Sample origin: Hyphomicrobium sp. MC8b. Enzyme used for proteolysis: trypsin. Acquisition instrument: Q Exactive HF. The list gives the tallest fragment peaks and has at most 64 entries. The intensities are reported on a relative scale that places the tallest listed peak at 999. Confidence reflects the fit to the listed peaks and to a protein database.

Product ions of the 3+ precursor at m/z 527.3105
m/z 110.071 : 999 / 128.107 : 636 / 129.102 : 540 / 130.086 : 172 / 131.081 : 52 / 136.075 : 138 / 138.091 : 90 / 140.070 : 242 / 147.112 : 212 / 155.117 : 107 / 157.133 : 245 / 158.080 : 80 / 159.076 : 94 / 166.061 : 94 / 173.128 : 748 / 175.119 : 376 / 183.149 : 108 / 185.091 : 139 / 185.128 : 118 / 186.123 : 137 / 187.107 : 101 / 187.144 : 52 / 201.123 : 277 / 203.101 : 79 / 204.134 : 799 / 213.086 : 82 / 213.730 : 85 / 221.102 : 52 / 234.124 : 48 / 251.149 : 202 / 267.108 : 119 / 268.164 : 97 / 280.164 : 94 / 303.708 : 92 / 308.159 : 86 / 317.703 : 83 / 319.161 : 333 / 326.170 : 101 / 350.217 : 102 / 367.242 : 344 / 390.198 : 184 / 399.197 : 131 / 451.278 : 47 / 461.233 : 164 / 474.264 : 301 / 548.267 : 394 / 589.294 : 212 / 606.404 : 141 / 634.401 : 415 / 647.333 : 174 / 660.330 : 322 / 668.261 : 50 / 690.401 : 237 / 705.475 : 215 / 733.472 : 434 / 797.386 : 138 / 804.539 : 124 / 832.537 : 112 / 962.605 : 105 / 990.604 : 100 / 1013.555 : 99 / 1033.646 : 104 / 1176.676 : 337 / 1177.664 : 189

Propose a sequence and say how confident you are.
1. VTPLRPGLVVSAADGK (confidence 99%)

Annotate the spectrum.
204.134 -> y2; 173.128 -> a2; 129.102 -> y1-H2O; 634.401 -> internal PLRPGL; 548.267 -> y6; 367.242 -> internal PLR; 319.161 -> y3; 201.123 -> b2; 690.401 -> y14 2+; 147.112 -> y1; 390.198 -> y4; 647.333 -> y7; 130.086 -> y1-NH3; 461.233 -> y5; 186.123 -> y2-H2O; 187.107 -> y2-NH3; 1013.555 -> y11; 268.164 -> internal PGL; 280.164 -> b3-H2O

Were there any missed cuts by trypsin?
None present.

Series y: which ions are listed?
y1, y2, y3, y4, y5, y6, y7, y11 and y14.